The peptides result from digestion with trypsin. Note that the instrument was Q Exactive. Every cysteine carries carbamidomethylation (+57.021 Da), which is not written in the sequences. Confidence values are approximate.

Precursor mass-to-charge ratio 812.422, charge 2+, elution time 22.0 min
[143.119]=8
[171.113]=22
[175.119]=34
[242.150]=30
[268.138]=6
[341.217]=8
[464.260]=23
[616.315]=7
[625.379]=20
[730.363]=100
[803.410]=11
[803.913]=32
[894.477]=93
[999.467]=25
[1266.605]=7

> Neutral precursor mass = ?
The calculation (m/z − 1.00728) × 2 returns 1622.829 Da.

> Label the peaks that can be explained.
y1 175.119
y4 464.260
y6 730.363
y9 999.467
b2 171.113
b3 242.150
b4 341.217
b7 625.379
b10 894.477
b13++ 616.315
y12-NH3 1266.605
a2 143.119
precursor-H2O++ 803.410
precursor-NH3++ 803.913

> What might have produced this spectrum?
{"AVAVAGRPGDHEAAFR": 0.99}

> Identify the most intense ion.
Peak at m/z 730.363, assigned y6: the last 6 residues (HEAAFR), charge 1+.

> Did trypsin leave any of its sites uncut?
Zero missed sites.